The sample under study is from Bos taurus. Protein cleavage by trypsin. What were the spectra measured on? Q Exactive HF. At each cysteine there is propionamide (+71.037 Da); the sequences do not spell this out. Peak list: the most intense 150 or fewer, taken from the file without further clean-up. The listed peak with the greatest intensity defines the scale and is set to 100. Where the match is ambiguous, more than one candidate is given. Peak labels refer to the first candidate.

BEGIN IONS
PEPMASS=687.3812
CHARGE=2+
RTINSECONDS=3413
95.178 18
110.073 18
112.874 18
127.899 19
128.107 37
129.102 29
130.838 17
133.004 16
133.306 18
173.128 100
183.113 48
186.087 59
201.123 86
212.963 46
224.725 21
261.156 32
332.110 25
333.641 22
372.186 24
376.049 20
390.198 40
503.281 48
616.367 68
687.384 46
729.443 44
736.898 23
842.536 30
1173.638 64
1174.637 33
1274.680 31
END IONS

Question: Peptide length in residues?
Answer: The peptide is 12 residues long.

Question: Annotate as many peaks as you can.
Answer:
- 261.16: y2 +NK
- 390.20: y3 +E
- 503.28: y4 +I
- 616.37: y5 +L
- 729.44: y6 +I
- 842.54: y7 +L
- 1173.64: y10 +SED
- 1274.68: y11 +T
- 201.12: b2 +VT
- 129.10: y1-H2O
- 372.19: y3-H2O
- 183.11: b2-H2O
- 173.13: a2
- 687.38: p++
- 332.11: int. SED
- 1174.64: y10 isotope

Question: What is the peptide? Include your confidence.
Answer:
#1 VTSEDLILIENK - almost certain

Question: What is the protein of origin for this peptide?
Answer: Large ribosomal subunit protein bL21m (MRPL21, Q2TBS2), residues 112 to 123.

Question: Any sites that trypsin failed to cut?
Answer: No, none.

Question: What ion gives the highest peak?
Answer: m/z 173.128 = a2; the first 2 residues (VT), charge 1+, minus CO.

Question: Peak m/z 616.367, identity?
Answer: The ion at m/z 616.367 is y5, corresponding to the last 5 residues (LIENK), charge 1+.